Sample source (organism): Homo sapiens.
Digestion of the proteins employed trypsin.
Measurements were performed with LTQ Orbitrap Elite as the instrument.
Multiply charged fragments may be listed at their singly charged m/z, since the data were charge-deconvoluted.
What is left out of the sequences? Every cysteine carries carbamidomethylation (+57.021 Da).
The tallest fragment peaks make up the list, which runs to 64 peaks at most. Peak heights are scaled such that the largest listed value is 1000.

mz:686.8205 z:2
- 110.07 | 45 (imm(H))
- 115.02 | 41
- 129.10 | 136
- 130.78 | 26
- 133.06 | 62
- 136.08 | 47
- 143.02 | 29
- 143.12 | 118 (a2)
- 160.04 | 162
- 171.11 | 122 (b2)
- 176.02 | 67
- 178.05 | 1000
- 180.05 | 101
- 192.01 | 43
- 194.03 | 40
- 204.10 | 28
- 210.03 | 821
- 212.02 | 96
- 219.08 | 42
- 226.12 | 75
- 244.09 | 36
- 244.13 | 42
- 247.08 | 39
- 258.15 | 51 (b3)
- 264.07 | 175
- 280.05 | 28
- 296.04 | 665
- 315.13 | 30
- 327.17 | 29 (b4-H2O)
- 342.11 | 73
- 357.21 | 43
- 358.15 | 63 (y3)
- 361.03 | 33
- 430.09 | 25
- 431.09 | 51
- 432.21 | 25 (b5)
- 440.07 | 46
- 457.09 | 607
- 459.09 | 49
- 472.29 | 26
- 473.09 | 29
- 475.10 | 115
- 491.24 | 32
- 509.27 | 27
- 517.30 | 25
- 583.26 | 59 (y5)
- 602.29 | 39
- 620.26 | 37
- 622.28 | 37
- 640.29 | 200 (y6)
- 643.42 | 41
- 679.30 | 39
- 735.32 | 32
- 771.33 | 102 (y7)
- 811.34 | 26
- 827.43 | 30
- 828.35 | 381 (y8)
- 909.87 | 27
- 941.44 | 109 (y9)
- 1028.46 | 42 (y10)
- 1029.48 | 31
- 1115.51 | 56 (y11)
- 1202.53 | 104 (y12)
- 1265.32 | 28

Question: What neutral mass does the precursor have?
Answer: 1371.626 Da [(m/z − 1.00728) × 2].

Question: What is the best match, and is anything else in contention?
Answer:
* VASSSLGMGPQHAM | 0.99

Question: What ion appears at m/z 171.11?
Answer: The m/z 171.11 peak is b2, meaning the first 2 residues (VA), charge 1+.

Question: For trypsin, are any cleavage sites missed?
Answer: Missed cleavages: none.

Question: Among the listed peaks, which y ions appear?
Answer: y3, y5, y6, y7, y8, y9, y10, y11 and y12.